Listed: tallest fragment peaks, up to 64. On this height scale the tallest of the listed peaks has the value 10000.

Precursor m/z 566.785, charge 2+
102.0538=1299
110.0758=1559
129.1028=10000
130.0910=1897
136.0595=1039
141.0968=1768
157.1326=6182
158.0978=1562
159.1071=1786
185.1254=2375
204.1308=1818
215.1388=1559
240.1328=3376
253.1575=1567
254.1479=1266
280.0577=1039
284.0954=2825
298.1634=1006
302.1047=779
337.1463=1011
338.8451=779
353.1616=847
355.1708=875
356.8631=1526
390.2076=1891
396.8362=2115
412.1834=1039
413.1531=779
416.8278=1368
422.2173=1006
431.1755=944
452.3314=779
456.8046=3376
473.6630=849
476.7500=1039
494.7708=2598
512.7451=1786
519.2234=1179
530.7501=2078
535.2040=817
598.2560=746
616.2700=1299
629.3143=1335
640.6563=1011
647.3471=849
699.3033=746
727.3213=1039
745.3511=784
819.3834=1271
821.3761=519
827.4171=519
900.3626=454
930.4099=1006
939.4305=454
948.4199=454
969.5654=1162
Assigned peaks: 157.1326 a2 | 185.1254 b2 | 390.2076 y3 | 204.1308 y2 | 102.0538 immonium E | 819.3834 y7 | 930.4099 y8-H2O | 647.3471 y5 | 948.4199 y8
Proposed sequence: ALEGDEKWGK
Probability: 99%
Chemical formula: C50H77N13O17 | Theoretical neutral mass: 1131.5560 Da | Backbone bonds with an ion: 5 of 9 | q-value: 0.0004 | From protein: Elongation factor Tu (tuf, P42439) | Position in protein: 179-188 | Protein's organism: Corynebacterium glutamicum | Measured neutral mass: 1131.555 Da | Residues whose order the peaks leave open: A1-L2, G4-D5, E6-K7, G9-K10

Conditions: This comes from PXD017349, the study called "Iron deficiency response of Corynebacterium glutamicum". The sample derives from Corynebacterium glutamicum ATCC 13032. Cells disrupted by bead beating; soluble proteins digested in solution with trypsin; ultrafiltered through a 10 kDa filter; nanoLC-MS/MS shotgun (DDA) and SWATH-MS on a TripleTOF 6600. Sample details: strain: ATCC 13032; genotype: wild type; material: cells; medium: glucose minimal medium; time: late exponential phase; treatment: regular iron; dose: 36 µM iron. Enzymatic digestion was performed using trypsin. Spectrometer: TripleTOF 6600.